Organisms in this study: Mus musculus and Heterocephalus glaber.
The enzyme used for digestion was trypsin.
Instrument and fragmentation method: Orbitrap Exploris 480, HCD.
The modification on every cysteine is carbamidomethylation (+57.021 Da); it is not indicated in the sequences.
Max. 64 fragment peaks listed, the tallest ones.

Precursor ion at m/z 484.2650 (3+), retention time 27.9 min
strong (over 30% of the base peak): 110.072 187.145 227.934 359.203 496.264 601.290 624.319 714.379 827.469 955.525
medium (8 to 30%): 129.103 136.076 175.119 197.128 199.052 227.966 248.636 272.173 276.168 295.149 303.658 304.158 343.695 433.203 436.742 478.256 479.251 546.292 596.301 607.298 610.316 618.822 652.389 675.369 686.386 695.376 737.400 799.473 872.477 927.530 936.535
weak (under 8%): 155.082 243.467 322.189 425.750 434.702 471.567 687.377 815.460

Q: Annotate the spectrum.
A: 496.26 y4, 714.38 b6, 827.47 b7, 359.20 y3, 624.32 y5, 110.07 imm H, 601.29 b5, 187.15 a2, 955.53 b8, 175.12 y1, 618.82 y10++, 272.17 y2, 607.30 y5-NH3, 248.64 y4++, 610.32 y10-NH3++, 478.26 b8++, 675.37 y11++, 686.39 a6, 799.47 a7, 927.53 a8, 303.66 y5-H2O++, 737.40 y6, 197.13 b2-H2O, 425.75 y7++

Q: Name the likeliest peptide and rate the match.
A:
  TLDRDLLQHSPR: 0.99

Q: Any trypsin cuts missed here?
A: 1, after R4.

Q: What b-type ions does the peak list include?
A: b5, b6, b7 and b8.

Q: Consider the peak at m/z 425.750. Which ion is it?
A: Ion y7++ is the peak at m/z 425.750: the last 7 residues (LLQHSPR), charge 2+.

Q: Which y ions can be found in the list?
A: y1, y2, y3, y4, y5, y6, y7, y10 and y11.